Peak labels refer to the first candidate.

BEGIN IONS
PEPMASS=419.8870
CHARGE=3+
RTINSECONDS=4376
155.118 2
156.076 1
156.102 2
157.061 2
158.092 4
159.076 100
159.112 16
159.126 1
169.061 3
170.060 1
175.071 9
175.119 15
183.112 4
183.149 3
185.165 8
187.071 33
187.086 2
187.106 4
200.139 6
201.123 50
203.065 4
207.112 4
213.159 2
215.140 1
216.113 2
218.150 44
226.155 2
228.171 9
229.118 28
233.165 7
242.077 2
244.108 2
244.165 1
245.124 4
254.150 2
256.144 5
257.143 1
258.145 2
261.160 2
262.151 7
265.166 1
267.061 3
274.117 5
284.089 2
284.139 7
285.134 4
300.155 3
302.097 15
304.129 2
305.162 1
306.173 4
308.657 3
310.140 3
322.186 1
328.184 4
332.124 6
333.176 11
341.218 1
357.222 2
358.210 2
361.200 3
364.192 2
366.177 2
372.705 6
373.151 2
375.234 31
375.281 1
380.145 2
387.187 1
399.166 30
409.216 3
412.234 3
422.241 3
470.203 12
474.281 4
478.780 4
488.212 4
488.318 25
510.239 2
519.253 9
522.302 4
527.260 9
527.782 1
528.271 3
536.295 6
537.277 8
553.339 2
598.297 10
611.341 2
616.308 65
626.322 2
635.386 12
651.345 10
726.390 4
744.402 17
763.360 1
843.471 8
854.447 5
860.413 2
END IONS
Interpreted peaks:
- 159.076: a2
- 169.061: b2-H2O
- 185.165: internal LV-CO
- 187.071: b2
- 200.139: y2-H2O
- 201.123: y2-NH3
- 213.159: internal LV
- 218.150: y2
- 226.155: internal KP
- 228.171: internal VK
- 229.118: internal DL
- 256.144: internal PW-CO
- 284.089: b3-H2O
- 284.139: internal PW
- 300.155: internal ADL
- 302.097: b3
- 308.657: y5(2+)
- 328.184: internal DLV
- 333.176: y3
- 361.200: b7-H2O(2+)
- 364.192: y6-NH3(2+)
- 372.705: y6(2+)
- 373.151: internal WDA
- 399.166: internal PWD
- 412.234: internal KPW
- 422.241: y7(2+)
- 470.203: internal PWDA
- 478.780: y8(2+)
- 519.253: y4
- 527.260: internal KPWD
- 527.782: y9-NH3(2+)
- 536.295: y9(2+)
- 598.297: y5-H2O
- 616.308: y5
- 726.390: y6-H2O
- 744.402: y6
- 843.471: y7
Putative peptide: DADLVKPWDAK
Confidence: very high
Elemental formula: C57H88N14O18
Calculated monoisotopic mass: 1256.6401 Da
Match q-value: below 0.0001

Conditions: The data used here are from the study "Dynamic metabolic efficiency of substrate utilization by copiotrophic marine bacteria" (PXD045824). Species in the dataset: Alteromonas macleodii and Ruegeria pomeroyi DSS-3. Sample details: strain: DSS-3; material: cells; medium: acetate. The protease here was trypsin. Recorded on Orbitrap Fusion.